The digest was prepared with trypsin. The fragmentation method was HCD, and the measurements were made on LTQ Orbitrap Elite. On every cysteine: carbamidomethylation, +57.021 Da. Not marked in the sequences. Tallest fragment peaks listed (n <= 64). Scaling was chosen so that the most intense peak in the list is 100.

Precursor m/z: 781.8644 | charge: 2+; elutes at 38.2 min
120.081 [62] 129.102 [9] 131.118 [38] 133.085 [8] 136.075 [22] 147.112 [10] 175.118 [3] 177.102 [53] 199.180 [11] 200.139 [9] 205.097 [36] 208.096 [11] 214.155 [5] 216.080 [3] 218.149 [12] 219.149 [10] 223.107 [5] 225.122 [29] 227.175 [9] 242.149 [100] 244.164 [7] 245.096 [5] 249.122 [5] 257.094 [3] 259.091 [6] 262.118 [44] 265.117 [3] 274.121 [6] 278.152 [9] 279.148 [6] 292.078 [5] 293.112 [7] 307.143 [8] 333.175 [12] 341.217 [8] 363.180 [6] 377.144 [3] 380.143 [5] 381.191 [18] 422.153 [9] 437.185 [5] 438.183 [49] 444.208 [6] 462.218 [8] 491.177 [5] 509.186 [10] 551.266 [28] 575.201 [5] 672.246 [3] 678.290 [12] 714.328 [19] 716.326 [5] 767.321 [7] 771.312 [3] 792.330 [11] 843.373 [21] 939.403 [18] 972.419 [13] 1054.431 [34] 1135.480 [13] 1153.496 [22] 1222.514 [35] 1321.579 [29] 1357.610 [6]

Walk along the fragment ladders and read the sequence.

The precursor sits at m/z 781.8644 with charge 2+, so the neutral mass is 1561.714 Da.

y ions: C-terminus first, starting mass water plus a proton (19.018):
y1 147.112: +128.094 = K
y2 278.152: +131.040 = M
y3 438.183: +160.031 = C(+57.02)
y4 551.266: +113.083 = L/I
y5 714.328: +163.062 = Y
y6 843.373: +129.045 = E
y7 972.419: +129.046 = E
y8 1135.480: +163.061 = Y
y9 1222.514: +87.034 = S
y10 1321.579: +99.065 = V
What remains between the final y ion and the whole peptide (MH+)? 241.14 = possibly L/I + Q (order not shown)

From a start of one proton (1.007), the b ions read from the N-terminal end:
b2 242.149: +241.142 = possibly L/I + Q (order not shown)
b3 341.217: +99.068 = V

That gives [241.142]VSYEEYLCMK; these steps do not settle the rest. Mass does not tell L from I, so L stands for either.

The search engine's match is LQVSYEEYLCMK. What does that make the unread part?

LQ accounts for the 241.142 gap (calc. 241.143).
Calculated mass 1561.716 Da; observed 1561.714 Da.

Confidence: almost certain, 99%
Matched peaks: y(1)-H2O+ = 129.102, immonium Y = 136.075, y(1)+ = 147.112, a(2)+ = 214.155, b(2)-NH3+ = 225.122, b(2)+ = 242.149, EE internal = 259.091, YE-CO internal = 265.117, LC internal = 274.121, y(2)+ = 278.152, CM internal = 292.078, YE internal = 293.112, b(3)+ = 341.217, SYE internal = 380.143, YEE internal = 422.153, YLC internal = 437.185, y(3)+ = 438.183, SYEE internal = 509.186, y(4)+ = 551.266, y(5)+ = 714.328, y(11)-H2O++ = 716.326, y(6)+ = 843.373, y(7)+ = 972.419, y(8)+ = 1135.480, y(9)+ = 1222.514, y(10)+ = 1321.579
Apparently also in the isolation window: GFGFVDFNSEEDAK, 2+, precursor 781.34. Ions: b(2)+ = 205.097, y(2)+ = 218.149, b(3)+ = 262.118, y(3)+ = 333.175, y(4)+ = 462.218, y(6)+ = 678.290, y(7)+ = 792.330, y(8)+ = 939.403, y(9)+ = 1054.431, y(10)+ = 1153.496